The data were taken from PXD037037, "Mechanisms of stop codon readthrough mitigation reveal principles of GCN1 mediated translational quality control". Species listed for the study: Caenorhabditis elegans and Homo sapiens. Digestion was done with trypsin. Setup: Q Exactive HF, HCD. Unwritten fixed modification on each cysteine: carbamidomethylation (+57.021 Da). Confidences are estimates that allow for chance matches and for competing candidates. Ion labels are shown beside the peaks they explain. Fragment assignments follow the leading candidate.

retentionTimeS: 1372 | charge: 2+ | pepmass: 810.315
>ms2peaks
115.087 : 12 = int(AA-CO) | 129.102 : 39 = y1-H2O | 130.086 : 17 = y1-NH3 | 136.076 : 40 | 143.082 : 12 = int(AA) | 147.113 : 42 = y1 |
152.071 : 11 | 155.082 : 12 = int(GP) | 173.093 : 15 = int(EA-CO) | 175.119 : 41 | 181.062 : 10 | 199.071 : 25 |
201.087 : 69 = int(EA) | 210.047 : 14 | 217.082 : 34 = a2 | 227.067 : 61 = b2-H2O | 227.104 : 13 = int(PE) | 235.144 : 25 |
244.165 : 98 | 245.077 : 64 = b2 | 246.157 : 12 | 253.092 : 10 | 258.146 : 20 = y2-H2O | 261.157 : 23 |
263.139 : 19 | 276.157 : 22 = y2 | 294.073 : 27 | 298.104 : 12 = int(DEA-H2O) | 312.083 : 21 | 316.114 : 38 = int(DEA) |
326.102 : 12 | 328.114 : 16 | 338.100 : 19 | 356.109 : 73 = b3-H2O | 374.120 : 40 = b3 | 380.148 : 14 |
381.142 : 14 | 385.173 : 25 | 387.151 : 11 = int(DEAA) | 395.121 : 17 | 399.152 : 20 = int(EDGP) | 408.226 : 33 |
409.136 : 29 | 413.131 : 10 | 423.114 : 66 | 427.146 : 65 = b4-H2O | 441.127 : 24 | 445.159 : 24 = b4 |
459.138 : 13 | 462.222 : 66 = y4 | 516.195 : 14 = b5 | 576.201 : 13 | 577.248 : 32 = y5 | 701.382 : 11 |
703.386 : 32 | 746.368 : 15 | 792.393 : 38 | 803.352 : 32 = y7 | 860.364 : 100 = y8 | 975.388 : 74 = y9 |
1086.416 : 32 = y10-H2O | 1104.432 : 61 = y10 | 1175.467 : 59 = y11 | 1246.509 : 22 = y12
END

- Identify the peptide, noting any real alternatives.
  EDEAAEDGPEDGEEK
Posterior probability: 99%